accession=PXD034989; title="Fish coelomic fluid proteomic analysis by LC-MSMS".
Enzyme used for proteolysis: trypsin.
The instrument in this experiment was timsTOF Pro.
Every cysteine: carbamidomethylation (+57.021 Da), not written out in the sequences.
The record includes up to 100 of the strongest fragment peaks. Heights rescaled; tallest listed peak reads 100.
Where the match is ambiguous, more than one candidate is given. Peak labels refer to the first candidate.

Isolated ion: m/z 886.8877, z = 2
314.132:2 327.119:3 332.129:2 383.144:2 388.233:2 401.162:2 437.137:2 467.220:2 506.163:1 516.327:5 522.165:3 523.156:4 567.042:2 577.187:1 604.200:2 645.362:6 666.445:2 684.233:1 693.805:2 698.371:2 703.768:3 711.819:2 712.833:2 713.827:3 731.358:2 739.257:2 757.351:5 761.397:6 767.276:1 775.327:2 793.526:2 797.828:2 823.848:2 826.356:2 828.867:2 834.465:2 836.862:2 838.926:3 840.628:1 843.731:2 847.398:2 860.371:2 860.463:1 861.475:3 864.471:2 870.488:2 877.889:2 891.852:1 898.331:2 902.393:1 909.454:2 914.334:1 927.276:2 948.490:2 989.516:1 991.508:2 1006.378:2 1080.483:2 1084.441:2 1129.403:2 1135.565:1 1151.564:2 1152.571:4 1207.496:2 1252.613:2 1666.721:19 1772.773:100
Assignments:
516.327 → y5
645.362 → y6
1151.564 → y10
1252.613 → y11
712.833 → y13^2
914.334 → b8
604.200 → b6-H2O
767.276 → b7-H2O
877.889 → parent-H2O^2
1772.773 → parent
Proposed peptide: TCSGDTYEVDEGGVRK
Probability correct: 90%
Alternative assignments: none
PTMs: only the fixed ones; Calculated mass: 1771.7683 Da; Intensity explained: 47%; Bond coverage: 6 of 15; Observed mass: 1771.761 Da; Stretches of unproven order: T1-S3, G4-D5, Y7-E8, V9-D10, G12-K16